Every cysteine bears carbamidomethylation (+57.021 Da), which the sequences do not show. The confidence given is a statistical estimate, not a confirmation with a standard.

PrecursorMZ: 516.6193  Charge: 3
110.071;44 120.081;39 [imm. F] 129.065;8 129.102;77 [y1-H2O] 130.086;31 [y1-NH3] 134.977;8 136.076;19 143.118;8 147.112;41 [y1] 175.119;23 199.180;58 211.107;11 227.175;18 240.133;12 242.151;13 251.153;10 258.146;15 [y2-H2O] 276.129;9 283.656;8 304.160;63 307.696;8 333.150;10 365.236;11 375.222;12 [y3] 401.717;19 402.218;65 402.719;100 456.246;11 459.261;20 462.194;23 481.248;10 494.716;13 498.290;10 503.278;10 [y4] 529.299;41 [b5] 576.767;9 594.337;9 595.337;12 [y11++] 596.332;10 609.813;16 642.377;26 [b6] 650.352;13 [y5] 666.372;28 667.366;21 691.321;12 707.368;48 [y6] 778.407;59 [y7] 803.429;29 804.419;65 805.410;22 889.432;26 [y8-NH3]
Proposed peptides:
1) TKEAVLQAGFQVEK, very high
PTMs: none; Molecular formula: C69H114N18O22; Monoisotopic mass: 1546.8355 Da; Mass error: +0.4 ppm; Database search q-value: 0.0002; Protein: RNA 2',3'-cyclic phosphodiesterase (BATR1942_12785, A0ABN3ZGZ5); Residues: 111-124; Taxon: Bacillus atrophaeus

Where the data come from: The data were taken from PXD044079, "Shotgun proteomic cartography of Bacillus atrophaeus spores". The specimen is from Bacillus atrophaeus ATCC 9372. Recorded for this sample: strain: ATCC 9372; material: spores; extract: SDS-PAGE single band, trypsin digest. The proteins underwent trypsin digestion. Spectrometer: Q Exactive HF.